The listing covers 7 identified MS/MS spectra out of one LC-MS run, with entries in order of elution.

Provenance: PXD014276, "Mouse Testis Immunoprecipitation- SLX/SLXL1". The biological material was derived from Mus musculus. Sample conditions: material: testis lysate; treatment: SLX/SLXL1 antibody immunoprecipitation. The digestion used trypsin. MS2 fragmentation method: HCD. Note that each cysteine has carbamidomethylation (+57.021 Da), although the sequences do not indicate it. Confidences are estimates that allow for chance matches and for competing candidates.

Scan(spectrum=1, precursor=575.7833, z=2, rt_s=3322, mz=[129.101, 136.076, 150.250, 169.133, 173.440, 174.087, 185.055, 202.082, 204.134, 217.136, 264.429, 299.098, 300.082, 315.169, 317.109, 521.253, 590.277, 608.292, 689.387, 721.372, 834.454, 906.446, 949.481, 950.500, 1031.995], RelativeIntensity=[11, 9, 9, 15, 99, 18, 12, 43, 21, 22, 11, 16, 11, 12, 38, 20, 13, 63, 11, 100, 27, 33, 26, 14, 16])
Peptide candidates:
1. NSDILSSTEGK (prob. 0.99)
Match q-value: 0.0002
Assignments: 129.101 -> y1-H2O | 174.087 -> a2 | 185.055 -> b2-NH3 | 202.082 -> b2 | 204.134 -> y2 | 299.098 -> b3-H2O | 300.082 -> b3-NH3 | 315.169 -> y3-H2O | 317.109 -> b3 | 521.253 -> y5 | 590.277 -> y6-H2O | 608.292 -> y6 | 721.372 -> y7 | 834.454 -> y8 | 949.481 -> y9

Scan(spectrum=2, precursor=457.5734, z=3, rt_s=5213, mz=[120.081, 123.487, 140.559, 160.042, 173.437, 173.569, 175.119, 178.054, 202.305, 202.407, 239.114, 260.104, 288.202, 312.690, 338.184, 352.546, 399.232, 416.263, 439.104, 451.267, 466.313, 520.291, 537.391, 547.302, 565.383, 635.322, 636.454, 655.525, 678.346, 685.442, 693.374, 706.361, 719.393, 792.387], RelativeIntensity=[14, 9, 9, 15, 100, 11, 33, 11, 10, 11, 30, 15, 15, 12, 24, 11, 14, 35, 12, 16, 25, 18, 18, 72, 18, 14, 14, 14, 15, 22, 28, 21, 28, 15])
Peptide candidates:
1. HTVLQNMMQLR (prob. 0.99)
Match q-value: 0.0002
Assignments: 175.119 -> y1 | 239.114 -> b2 | 260.104 -> internal-MQ | 288.202 -> y2 | 338.184 -> b3 | 399.232 -> y3-NH3 | 416.263 -> y3 | 451.267 -> b4 | 547.302 -> y4 | 678.346 -> y5 | 693.374 -> b6 | 792.387 -> y6

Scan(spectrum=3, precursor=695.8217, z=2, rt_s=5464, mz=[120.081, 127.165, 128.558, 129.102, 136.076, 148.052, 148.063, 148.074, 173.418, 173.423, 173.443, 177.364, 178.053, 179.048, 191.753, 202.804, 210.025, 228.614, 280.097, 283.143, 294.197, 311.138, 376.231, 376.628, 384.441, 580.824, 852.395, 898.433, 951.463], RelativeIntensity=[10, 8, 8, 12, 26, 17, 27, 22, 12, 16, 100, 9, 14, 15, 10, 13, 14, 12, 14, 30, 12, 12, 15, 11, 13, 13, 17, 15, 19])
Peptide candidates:
1. FYEVYCDVAPK (prob. 0.90)
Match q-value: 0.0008
Assignments: 120.081 -> imm. F | 129.102 -> y1-H2O | 136.076 -> imm. Y | 283.143 -> a2 | 311.138 -> b2 | 852.395 -> y7 | 951.463 -> y8

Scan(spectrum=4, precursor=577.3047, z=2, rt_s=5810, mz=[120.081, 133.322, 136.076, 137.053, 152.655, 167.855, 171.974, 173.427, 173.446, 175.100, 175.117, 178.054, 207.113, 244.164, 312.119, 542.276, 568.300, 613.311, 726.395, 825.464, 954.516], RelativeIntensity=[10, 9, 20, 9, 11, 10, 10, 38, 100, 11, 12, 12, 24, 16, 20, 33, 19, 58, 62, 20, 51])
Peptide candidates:
1. QAEVIAYFGR (prob. 0.99)
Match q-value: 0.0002
Assignments: 120.081 -> imm. F | 136.076 -> imm. Y | 175.117 -> y1 | 312.119 -> b3-NH3 | 542.276 -> y4 | 568.300 -> precursor-H2O^2 | 613.311 -> y5 | 726.395 -> y6 | 825.464 -> y7 | 954.516 -> y8

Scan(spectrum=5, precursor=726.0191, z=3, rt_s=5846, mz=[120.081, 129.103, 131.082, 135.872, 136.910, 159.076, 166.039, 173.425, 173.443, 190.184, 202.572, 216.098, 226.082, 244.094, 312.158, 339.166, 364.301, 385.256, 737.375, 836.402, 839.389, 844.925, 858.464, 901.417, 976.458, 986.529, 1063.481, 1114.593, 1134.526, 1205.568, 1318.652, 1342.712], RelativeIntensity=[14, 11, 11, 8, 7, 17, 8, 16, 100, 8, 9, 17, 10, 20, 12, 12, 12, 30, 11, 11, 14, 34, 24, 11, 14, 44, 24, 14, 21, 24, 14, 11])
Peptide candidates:
1. QDIMSQMDLQGASEKEPLR (prob. 0.90)
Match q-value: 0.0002
Assignments: 216.098 -> a2 | 226.082 -> b2-H2O | 244.094 -> b2 | 339.166 -> b3-H2O | 385.256 -> y3 | 737.375 -> y13^2 | 836.402 -> y15-NH3^2 | 844.925 -> y15^2 | 858.464 -> y7 | 986.529 -> y9 | 1114.593 -> y10 | 1342.712 -> y12
Probably mixed in: SADESGQALLAASHYASDEVR (3+), giving 159.076 -> b2 | 839.389 -> y7 | 976.458 -> y8 | 1063.481 -> y9 | 1134.526 -> y10 | 1205.568 -> y11 | 1318.652 -> y12

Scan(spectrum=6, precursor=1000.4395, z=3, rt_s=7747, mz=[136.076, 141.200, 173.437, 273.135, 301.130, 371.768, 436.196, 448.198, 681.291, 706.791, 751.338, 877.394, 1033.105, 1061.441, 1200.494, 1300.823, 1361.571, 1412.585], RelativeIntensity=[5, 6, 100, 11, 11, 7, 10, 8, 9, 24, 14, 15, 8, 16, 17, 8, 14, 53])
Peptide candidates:
1. NWFDKDAPEEEIIPDGYNDSLDTCR (prob. 0.90)
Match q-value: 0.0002
Assignments: 136.076 -> imm. Y | 273.135 -> a2 | 301.130 -> b2 | 436.196 -> y3 | 448.198 -> b3 | 681.291 -> b11^2 | 706.791 -> y12^2 | 751.338 -> y6 | 877.394 -> b7 | 1200.494 -> y10 | 1361.571 -> b11 | 1412.585 -> y12

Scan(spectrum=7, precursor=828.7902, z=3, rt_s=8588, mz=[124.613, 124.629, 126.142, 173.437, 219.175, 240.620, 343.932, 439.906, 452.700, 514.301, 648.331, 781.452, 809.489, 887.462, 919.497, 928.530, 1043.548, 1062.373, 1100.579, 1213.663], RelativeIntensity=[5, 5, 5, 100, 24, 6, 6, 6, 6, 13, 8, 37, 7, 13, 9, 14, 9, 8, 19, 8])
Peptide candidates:
1. ALSPPPGAEVPAALLGDFPGLPELR (prob. 0.90)
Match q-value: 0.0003
Assignments: 514.301 -> y4 | 919.497 -> b10 | 928.530 -> y8 | 1043.548 -> y9 | 1100.579 -> y10 | 1213.663 -> y11